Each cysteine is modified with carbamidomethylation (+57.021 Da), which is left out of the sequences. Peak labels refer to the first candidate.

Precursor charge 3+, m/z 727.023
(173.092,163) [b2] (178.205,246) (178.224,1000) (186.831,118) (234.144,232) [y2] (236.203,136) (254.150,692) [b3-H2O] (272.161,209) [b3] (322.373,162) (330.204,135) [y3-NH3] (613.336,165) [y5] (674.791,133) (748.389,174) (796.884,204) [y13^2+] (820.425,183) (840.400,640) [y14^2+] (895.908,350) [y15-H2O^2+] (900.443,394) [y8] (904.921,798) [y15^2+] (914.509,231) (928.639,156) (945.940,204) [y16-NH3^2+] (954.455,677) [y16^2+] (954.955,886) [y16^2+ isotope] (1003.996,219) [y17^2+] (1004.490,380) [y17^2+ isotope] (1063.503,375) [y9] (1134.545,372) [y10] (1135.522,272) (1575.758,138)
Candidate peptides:
1. ATVVESSEK[GG]AYSEAHEISK [99%]
Modifications: a diglycine remnant of ubiquitin on K9 | Monoisotopic mass: 2178.0441 Da | From protein: 14-3-3 protein gamma (YWHAG, P61981) | Location: 144-162 | Species: Homo sapiens | Order taken from the database: A1-T2, S7-K9, S12-A14, H15-I17, S18-K19

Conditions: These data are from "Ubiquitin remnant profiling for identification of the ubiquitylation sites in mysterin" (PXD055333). Sample from Homo sapiens. Conditions of this sample: strain: HEK293T; material: cells; extract: K-ε-GG ubiquitin remnant peptide enrichment. Protease: trypsin. The measurements used Orbitrap Fusion Lumos as the mass spectrometer and HCD for fragmentation.